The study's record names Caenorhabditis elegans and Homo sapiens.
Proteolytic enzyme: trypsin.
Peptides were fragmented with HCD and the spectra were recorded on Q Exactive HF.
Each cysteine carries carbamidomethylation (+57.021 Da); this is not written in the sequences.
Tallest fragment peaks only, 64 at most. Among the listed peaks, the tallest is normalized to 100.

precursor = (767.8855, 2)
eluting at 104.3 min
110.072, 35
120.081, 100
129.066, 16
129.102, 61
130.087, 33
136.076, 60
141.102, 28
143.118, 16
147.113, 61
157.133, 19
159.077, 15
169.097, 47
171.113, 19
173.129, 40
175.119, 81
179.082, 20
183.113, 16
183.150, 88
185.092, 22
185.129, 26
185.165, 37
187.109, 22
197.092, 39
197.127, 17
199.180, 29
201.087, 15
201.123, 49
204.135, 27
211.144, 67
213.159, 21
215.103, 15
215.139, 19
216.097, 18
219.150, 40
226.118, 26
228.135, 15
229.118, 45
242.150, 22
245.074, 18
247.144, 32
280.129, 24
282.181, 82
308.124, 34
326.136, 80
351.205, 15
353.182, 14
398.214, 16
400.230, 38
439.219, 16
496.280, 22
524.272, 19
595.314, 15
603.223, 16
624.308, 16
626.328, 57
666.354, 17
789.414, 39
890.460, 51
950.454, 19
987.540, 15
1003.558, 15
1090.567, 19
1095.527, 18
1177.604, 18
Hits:
1. IDESSLTGESDLIR (99%)
Modified residues: none
Elemental formula: C63H107N17O27
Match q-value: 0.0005
Protein match: Calcium-transporting ATPase (mca-2, O76833)
Position in protein: 210-223
Neutral mass: 1533.756 Da
Order taken from the database: I1-D2, G8-I13
Assigned peaks:
mz,ion
175.119,y1
201.123,a2
229.118,b2
789.414,y7
890.460,y8
1003.558,y9
1090.567,y10
1177.604,y11